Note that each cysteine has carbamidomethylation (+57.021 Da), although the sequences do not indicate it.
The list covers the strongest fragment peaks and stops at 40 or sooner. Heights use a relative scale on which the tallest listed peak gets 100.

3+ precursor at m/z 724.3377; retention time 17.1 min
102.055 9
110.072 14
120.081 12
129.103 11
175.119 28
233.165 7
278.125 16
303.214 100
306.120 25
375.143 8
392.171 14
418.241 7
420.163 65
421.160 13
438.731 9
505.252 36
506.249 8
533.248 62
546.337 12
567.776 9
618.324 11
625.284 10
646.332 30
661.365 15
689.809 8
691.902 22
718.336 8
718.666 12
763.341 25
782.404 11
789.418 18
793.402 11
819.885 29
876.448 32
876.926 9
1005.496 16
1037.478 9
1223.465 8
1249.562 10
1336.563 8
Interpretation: (pyro)-QGHNILFEDEESQDKDKR
Conf.: near certain, 99%
Molecular formula: C91H139N27O35 | Precursor mass error: -0.7 ppm
Explained peaks: 175.119 [y1]; 303.214 [y2]; 418.241 [y3]; 546.337 [y4]; 661.365 [y5]; 789.418 [y6]; 876.448 [y7]; 438.731 [y7++]; 1005.496 [y8]; 567.776 [y9++]; 1249.562 [y10]; 625.284 [y10++]; 689.809 [y11++]; 763.341 [y12++]; 819.885 [y13++]; 306.120 [b3]; 420.163 [b4]; 533.248 [b5]; 646.332 [b6]; 793.402 [b7]; 1037.478 [b9]; 278.125 [a3]; 392.171 [a4]; 505.252 [a5]; 718.336 [precursor-H2O+++]; 718.666 [precursor-NH3+++]; 102.055 [E immonium]; 110.072 [H immonium]; 120.081 [F immonium]

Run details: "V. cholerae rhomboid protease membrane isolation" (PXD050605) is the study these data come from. Sample species: Vibrio cholerae O1 biovar El Tor str. N16961. The sample: strain: N16961; material: membrane fraction; fraction: gel band 10. Proteolysis: trypsin. Note that the instrument was Orbitrap Fusion Lumos.